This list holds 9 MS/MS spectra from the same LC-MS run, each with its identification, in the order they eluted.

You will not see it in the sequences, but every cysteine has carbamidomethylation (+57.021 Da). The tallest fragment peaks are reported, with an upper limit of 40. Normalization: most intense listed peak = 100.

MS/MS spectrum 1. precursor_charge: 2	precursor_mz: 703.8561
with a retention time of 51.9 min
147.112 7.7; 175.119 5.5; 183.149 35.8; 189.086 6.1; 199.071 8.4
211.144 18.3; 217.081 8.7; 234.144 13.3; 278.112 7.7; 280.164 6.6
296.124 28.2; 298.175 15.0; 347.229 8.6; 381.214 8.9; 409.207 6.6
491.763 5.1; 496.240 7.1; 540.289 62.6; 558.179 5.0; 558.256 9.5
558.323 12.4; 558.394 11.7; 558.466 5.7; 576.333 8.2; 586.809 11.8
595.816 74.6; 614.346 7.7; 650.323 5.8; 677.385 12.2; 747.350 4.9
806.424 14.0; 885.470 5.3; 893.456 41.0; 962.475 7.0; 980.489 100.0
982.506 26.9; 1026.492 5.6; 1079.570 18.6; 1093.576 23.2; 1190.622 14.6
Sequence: ESPLSSETTQLSK (0.99)
From protein: Small ribosomal subunit protein uS17m (MRPS17, Q9Y2R5) | Residues: 107-119
Interpreted peaks:
147.112,y1
183.149,int(PL-CO)
189.086,a2
199.071,b2-H2O
211.144,int(PL)
217.081,b2
234.144,y2
280.164,int(SPL-H2O)
296.124,b3-H2O
298.175,int(SPL)
347.229,y3
409.207,b4-H2O
496.240,b5-H2O
558.323,y5-H2O
576.333,y5
586.809,y11-H2O++
595.816,y11++
677.385,y6
806.424,y7
893.456,y8
962.475,y9-H2O
980.489,y9
1093.576,y10
1190.622,y11

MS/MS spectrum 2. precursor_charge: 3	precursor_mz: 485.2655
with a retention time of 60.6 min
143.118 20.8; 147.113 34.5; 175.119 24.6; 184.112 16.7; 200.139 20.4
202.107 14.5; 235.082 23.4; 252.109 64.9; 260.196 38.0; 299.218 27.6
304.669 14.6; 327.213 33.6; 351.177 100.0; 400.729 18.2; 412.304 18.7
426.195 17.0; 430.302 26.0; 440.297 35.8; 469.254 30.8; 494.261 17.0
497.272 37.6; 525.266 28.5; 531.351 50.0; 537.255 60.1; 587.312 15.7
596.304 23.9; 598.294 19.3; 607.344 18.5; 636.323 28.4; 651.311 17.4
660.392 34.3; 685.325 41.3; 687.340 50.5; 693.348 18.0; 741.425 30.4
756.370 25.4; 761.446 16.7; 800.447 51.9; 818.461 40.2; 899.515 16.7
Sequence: NHVWVGTETGILK (0.99)
From protein: WD repeat-containing protein 74 (WDR74, Q6RFH5) | Residues: 9-21
Interpreted peaks:
147.113,y1
235.082,b2-NH3
252.109,b2
260.196,y2
351.177,b3
400.729,y8-H2O++
430.302,y4
531.351,y5
537.255,b4
636.323,b5
660.392,y6
693.348,b6
761.446,y7
800.447,y8-H2O
818.461,y8
899.515,y9-H2O

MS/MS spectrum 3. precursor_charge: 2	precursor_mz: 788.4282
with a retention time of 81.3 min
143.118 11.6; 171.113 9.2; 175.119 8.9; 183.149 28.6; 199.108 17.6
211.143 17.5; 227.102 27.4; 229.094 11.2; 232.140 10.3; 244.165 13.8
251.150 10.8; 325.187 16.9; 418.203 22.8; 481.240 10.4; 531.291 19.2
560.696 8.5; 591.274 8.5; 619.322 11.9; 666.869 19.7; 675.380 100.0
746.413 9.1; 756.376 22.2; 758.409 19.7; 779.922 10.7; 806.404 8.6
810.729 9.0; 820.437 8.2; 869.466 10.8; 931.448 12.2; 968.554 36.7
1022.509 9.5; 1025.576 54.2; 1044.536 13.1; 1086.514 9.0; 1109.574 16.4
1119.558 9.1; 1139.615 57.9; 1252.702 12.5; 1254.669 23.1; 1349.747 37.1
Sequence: PEPLNGPINILGEGR (0.99)
From protein: Phosphoribosylformylglycinamidine synthase (PFAS, O15067) | Residues: 167-181
Interpreted peaks:
143.118,int(LG-CO)
171.113,int(LG)
175.119,y1
183.149,int(PL-CO)
199.108,a2
211.143,int(PL)
227.102,b2
232.140,y2
325.187,int(PLN)
418.203,y4
531.291,y5
591.274,b6-NH3
666.869,y13-NH3++
675.380,y13++
758.409,y7
779.922,precursor-NH3++
968.554,y9
1025.576,y10
1139.615,y11
1252.702,y12
1349.747,y13

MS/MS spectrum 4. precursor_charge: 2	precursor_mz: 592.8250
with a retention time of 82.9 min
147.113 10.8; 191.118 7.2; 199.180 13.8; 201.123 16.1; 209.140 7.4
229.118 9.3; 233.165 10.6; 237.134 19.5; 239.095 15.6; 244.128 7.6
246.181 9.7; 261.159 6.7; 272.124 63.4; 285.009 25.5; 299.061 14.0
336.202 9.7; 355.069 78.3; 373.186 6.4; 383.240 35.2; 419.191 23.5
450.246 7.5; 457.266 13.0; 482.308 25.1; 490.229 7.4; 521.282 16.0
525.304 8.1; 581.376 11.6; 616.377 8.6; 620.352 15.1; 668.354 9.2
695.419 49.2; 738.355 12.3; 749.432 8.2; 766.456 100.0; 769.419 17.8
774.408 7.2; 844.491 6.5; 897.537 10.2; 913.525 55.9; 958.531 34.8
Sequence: [Carbamyl]-DLFANVVHVK (0.99)
From protein: Isocitrate dehydrogenase [NAD] subunit beta, mitochondrial (IDH3B, O43837) | Residues: 137-146
Interpreted peaks:
147.113,y1
209.140,int(VH-CO)
233.165,int(LF-CO)
237.134,int(VH)
244.128,a2
246.181,y2
261.159,int(LF)
272.124,b2
336.202,int(VVH)
383.240,y3
419.191,b3
450.246,int(NVVH)
457.266,y8++
482.308,y4
490.229,b4
581.376,y5
695.419,y6
749.432,y7-NH3
766.456,y7
913.525,y8

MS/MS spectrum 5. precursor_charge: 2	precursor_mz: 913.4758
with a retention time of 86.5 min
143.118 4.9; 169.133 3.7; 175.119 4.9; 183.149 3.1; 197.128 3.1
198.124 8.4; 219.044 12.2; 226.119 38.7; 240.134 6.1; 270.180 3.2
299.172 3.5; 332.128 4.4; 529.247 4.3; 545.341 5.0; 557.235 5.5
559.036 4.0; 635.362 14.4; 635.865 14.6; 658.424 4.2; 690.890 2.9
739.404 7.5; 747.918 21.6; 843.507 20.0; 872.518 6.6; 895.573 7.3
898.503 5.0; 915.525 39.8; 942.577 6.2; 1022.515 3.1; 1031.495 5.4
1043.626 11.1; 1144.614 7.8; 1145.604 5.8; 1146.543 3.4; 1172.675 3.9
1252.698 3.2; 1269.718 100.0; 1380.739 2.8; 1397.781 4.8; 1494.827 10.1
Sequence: CGLPQPETVGQLGTVLR as its M+1 isotope (0.90)
From protein: Myeloperoxidase (MPO, P05164) | Residues: 606-622
Interpreted peaks:
175.119,y1
198.124,int(PQ-CO)
226.119,int(PQ)
299.172,int(GQL)
545.341,y5
635.362,y12++
635.865,y12++ isotope
658.424,y6
739.404,y14-NH3++
747.918,y14++
843.507,y8
942.577,y9
1043.626,y10
1172.675,y11
1252.698,y12-NH3
1269.718,y12
1380.739,y13-NH3
1397.781,y13
1494.827,y14

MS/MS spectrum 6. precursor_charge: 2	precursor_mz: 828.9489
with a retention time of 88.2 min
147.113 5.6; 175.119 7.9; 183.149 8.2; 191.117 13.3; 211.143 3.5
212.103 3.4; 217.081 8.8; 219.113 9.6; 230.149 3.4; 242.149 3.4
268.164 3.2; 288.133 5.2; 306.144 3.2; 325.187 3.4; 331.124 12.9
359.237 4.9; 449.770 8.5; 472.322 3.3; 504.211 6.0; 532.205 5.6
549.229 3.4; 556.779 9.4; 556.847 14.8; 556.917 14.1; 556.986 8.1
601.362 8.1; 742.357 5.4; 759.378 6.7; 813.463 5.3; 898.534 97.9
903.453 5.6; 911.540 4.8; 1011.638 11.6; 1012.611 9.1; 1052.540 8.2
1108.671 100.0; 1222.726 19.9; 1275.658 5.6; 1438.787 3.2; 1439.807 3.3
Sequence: AFSENPLPTVEIAIR (0.99)
From protein: SWI/SNF-related matrix-associated actin-dependent regulator of chromatin subfamily B member 1 (SMARCB1, Q12824) | Residues: 327-341
Interpreted peaks:
175.119,y1
183.149,int(PL-CO)
191.117,a2
211.143,int(PL)
212.103,int(NP)
217.081,int(SE)
219.113,b2
288.133,b3-H2O
306.144,b3
325.187,int(NPL)
331.124,int(SEN)
359.237,y3
449.770,y8++
472.322,y4
532.205,b5-NH3
549.229,b5
601.362,y5
898.534,y8
1108.671,y10
1438.787,y13

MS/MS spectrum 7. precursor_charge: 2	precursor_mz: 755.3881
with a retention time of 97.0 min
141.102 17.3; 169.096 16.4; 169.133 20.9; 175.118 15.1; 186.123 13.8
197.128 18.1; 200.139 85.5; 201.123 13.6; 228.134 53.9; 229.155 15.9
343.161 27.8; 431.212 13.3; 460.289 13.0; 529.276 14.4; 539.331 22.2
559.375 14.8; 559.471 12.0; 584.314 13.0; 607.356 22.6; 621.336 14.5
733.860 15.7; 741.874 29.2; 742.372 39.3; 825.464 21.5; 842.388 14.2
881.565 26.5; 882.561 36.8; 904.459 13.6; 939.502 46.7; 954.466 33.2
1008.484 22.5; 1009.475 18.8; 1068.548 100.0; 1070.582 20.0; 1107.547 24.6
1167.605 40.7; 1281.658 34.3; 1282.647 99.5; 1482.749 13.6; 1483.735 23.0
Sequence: NIN[Deamidated]VENAFFTLAR (0.99)
From protein: Ras-related protein Rab-8A (RAB8A, P61006) | Residues: 155-167
Interpreted peaks:
175.118,y1
200.139,a2
228.134,b2
343.161,b3
460.289,y4
584.314,y10++
607.356,y5
825.464,y7
939.502,y8
1068.548,y9
1167.605,y10
1282.647,y11

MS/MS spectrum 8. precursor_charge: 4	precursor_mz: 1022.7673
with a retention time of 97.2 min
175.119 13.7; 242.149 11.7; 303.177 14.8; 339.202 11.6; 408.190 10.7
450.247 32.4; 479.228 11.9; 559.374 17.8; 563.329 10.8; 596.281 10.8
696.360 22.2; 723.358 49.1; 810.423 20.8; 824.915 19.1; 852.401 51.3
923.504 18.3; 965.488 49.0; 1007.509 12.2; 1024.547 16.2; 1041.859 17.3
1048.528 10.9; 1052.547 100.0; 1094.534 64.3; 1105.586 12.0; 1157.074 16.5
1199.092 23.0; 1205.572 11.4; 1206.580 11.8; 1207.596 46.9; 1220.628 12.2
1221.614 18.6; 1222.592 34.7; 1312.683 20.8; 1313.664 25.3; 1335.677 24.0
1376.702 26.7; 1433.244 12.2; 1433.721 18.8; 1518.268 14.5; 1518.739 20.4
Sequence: SRPQGAVGGLEPGNAQQPNVHAFTPLQLQELECIFQR as its M+1 isotope (0.90)
From protein: Rhox homeobox family member 2B (RHOXF2B, P0C7M4) | Residues: 119-155
Interpreted peaks:
175.119,y1
242.149,int(LQ)
303.177,y2
339.202,int(PLQ)
450.247,y3
563.329,y4
596.281,int(PGNAQQ)
696.360,b15++
723.358,y5
810.423,b9
852.401,y6
923.504,b10
965.488,y7
1052.547,b11
1094.534,y8
1157.074,b23++
1199.092,b24-NH3++
1205.572,y9-NH3
1206.580,y9-NH3 isotope
1207.596,b24++
1220.628,y20++
1222.592,y9
1312.683,b26++
1335.677,y10
1376.702,b27++
1433.244,b28++
1518.268,y26++

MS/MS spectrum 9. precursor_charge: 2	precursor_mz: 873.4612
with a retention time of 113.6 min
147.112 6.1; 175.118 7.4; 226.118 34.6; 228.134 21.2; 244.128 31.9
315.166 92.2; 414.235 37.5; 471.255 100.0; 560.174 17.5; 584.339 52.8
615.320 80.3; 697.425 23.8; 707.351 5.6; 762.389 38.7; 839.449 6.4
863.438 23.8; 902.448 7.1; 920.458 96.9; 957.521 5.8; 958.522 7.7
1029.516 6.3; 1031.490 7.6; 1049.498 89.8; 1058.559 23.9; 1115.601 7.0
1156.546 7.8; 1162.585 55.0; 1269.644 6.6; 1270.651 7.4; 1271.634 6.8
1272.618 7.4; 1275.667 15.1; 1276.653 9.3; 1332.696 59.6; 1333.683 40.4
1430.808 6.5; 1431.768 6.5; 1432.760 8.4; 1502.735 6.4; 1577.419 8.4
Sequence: [Carbamyl]-SIAVGLLEGTFPNTGAR (0.99)
From protein: Protein transport protein Sec23B (SEC23B, Q15437) | Residues: 271-287
Interpreted peaks:
175.118,y1
226.118,b2-H2O
228.134,int(AVG)
244.128,b2
315.166,b3
414.235,b4
471.255,b5
584.339,b6
615.320,y6
697.425,b7
762.389,y7
863.438,y8
902.448,y9-H2O
920.458,y9
1031.490,y10-H2O
1049.498,y10
1162.585,y11
1275.667,y12
1332.696,y13
1431.768,y14
1432.760,y14 isotope

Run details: Taxon: Homo sapiens. Experimental condition: strain: NB4; material: cells; medium: RPMI-1640; method: label-free nanoLC-MS/MS, Q Exactive, Top10 HCD. Acquired with HCD fragmentation.